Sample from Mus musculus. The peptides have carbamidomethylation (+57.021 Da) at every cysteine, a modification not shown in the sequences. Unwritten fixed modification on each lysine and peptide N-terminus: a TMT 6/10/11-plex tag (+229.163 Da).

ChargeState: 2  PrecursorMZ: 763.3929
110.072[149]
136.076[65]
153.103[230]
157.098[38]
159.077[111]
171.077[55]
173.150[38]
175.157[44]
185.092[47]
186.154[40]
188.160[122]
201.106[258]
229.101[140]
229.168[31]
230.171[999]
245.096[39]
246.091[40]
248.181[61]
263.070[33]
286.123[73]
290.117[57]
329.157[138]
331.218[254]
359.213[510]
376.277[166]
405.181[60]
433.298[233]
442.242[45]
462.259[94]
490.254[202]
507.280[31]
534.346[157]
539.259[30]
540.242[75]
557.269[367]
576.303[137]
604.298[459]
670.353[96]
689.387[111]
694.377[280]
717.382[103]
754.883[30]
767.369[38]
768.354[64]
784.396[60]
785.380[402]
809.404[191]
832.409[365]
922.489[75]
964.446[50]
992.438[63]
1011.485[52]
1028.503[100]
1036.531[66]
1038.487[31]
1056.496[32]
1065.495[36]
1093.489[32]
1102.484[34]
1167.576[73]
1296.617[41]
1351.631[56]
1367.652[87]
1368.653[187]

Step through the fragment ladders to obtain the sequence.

A neutral mass of 1524.771 Da follows from the precursor at m/z 763.3929 with charge 2+.

y ladder, read from the C-terminal end, beginning with water plus a proton (19.018):
y1 376.277: +357.259 = K(+229.16)
y2 433.298: +57.021 = G
y3 534.346: +101.048 = T
y4 694.377: +160.031 = C(+57.02)
y5 809.404: +115.027 = a mass that would fit D
y6 922.489: +113.085 = L/I
y7 1036.531: +114.042 = N
y8 1167.576: +131.045 = M
The whole peptide (MH+) lies 358.20 above the last y ion, matching E with the terminal +229.16

b ions: N-terminus first, starting mass one proton (1.007):
b1 359.213: +358.206 = E with the terminal +229.16
b2 490.254: +131.041 = M
b3 604.298: +114.044 = N
b4 717.382: +113.084 = L/I
b5 832.409: +115.027 = a mass that would fit D
b6 992.438: +160.029 = C(+57.02)
b7 1093.489: +101.051 = T
Delta mass, final b ion to full peptide (MH+ minus water): 414.28 = a gap consistent with G + K(+229.16)

These steps get as far as EMNL[115.027 Da]CTGK, leaving the gaps open. Any L could be I.

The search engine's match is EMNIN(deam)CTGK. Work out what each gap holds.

N(deam) weighs 115.027, for the gap of 115.027.
Calculated mass 1524.768 Da; observed 1524.771 Da.

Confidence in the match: 99%
Fragment ions:
376.277  y1
433.298  y2
534.346  y3
694.377  y4
809.404  y5
922.489  y6
1036.531  y7
1167.576  y8
359.213  b1
490.254  b2
604.298  b3
717.382  b4
832.409  b5
992.438  b6
1093.489  b7
331.218  a1
462.259  a2
576.303  a3
689.387  a4
964.446  a6
1065.495  a7
754.883  precursor-NH3²⁺
159.077  internal-TG
246.091  internal-MN
230.171  intact tag